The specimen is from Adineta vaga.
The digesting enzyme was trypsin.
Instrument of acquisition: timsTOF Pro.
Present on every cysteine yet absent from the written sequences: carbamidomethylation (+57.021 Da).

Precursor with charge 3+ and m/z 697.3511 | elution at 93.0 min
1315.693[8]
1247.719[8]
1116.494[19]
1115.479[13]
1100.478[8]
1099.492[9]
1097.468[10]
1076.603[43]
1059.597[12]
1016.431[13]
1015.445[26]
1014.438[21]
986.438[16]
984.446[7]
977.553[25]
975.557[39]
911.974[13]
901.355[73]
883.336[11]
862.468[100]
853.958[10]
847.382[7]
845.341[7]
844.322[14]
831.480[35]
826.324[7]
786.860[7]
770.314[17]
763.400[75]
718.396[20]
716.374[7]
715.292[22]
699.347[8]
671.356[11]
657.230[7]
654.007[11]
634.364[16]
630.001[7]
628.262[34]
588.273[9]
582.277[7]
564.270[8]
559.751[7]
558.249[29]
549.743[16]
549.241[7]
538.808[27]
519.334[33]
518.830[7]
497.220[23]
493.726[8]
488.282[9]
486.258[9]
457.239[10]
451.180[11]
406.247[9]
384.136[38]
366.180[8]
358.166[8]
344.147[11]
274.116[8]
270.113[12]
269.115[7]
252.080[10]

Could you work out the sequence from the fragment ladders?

The neutral mass of the precursor (m/z 697.3511, 3+) is 2089.031 Da.

The y series is read from the C-terminus and starts from water plus a proton (19.018):
y(n) 406.247: +387.229 = residues left unassigned
y(n) 519.334: +113.087 = L/I
y(n) 634.364: +115.030 = D
y(n) 763.400: +129.036 = E
y(n) 862.468: +99.068 = V
y(n) 975.557: +113.089 = L/I
y(n) 1076.603: +101.046 = T
Whole peptide (MH+) minus the last y ion: 1013.44 = residues left unassigned

b ladder (N-terminus first), start = proton (1.007):
b(n) 384.136: +383.129 = residues left unassigned
b(n) 497.220: +113.084 = L/I
b(n) 628.262: +131.042 = M
b(n) 715.292: +87.030 = S
b(n) 844.322: +129.030 = E
b(n) 901.355: +57.033 = G
b(n) 1014.438: +113.083 = L/I
b(n) 1115.479: +101.041 = T

That gives {383.129}LMSEGLTLVEDL{387.229}; these steps do not settle the rest. Each L may be isoleucine.

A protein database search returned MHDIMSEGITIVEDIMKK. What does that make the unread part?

383.129: MHD, 383.126 by calculation
387.229: MKK, 387.230 by calculation
Peptide mass: 2089.026 Da (calculated).

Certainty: secure
Matched peaks: int VED = 344.147; int HDI = 366.180; b3 = 384.136; y3 = 406.247; b8^2 = 451.180; y8^2 = 488.282; b4 = 497.220; y4 = 519.334; y9^2 = 538.808; b10-H2O^2 = 549.241; b10^2 = 558.249; b5 = 628.262; y5 = 634.364; b6 = 715.292; y6 = 763.400; b7-H2O = 826.324; b7 = 844.322; y15^2 = 853.958; y7 = 862.468; b8-H2O = 883.336; b8 = 901.355; y8 = 975.557; b9 = 1014.438; y9 = 1076.603; b10-H2O = 1097.468; b10 = 1115.479